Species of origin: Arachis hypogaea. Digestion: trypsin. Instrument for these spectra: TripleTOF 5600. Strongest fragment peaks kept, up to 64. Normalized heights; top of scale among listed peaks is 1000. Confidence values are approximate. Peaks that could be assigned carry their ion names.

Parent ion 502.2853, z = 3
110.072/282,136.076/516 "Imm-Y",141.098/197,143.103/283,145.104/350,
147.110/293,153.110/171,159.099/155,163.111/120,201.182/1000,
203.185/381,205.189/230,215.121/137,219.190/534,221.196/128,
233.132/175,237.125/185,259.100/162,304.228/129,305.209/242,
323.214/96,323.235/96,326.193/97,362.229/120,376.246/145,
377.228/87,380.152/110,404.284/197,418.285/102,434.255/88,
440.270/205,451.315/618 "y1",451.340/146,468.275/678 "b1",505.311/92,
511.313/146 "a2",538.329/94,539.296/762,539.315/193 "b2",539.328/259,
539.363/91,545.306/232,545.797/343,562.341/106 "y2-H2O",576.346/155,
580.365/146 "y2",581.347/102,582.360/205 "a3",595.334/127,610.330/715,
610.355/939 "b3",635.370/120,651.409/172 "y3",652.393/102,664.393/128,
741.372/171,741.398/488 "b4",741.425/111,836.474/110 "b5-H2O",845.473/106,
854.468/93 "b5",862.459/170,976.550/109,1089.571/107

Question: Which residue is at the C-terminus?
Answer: Lysine, written K.

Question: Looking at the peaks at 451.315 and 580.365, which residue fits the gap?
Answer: A difference of 129.050 is observed; it matches glutamate (E), residue mass 129.043.

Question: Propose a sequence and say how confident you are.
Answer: [iTRAQ8plex]-YAAMLAEK[iTRAQ8plex]
Posterior probability: 0.99

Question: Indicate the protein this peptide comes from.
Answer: phosphoenolpyruvate carboxykinase (ATP) (Ahy_A08g038631, A0A445BU86), residues 574 to 581; the same sequence is also encoded elsewhere (other genes: 2).

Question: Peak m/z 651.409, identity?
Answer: m/z 651.409 is identified as y3, representing the last 3 residues (AEK), charge 1+.